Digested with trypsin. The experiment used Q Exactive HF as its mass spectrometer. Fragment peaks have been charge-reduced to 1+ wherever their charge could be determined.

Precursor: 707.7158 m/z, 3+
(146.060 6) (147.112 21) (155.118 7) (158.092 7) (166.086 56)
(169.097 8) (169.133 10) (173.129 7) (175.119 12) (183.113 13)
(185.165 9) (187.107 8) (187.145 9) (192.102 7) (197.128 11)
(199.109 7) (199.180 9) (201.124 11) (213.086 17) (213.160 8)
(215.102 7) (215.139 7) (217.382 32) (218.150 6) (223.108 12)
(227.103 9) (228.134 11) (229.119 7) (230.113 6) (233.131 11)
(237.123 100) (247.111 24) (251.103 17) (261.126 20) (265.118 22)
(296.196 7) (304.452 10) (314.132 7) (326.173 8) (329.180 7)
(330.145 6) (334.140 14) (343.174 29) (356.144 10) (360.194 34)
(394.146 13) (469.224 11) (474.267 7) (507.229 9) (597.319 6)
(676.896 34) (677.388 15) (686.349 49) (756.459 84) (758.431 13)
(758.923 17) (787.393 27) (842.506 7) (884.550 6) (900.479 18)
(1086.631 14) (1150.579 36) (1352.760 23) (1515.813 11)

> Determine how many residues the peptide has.
Residue count: 18.

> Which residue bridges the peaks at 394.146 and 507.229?
Measured gap 113.083 versus residue mass 113.084: a match to leucine or isoleucine (L/I).

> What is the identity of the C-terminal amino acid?
K = lysine.

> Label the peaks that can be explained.
mz,ion
147.112,y1
183.113,b2-CH4SO
201.124,y2-NH3
218.150,y2
247.111,b2
329.180,y3-NH3
330.145,b3-CH4SO
356.144,internal-PEE
360.194,internal-M[Oxidation]LV
394.146,b3
469.224,internal-PEEL
507.229,b4
597.319,internal-PEELK
676.896,y12 2+
756.459,y7
758.431,y13 2+
884.550,y8
1352.760,y12
1515.813,y13

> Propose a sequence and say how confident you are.
VM[Oxidation]M[Oxidation]LVYPEELKPVLTQAK
Confidence: secure, 99%

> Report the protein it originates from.
Telomere-associated protein RIF1 (RIF1, Q5UIP0), residues 942 to 959.

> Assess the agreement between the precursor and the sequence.
The mass error is -0.3 ppm, as the calculated m/z is 707.7160.

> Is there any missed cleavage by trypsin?
Missed sites: 0.

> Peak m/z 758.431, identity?
The peak at m/z 758.431 is y13 2+: the last 13 residues (YPEELKPVLTQAK), charge 2+.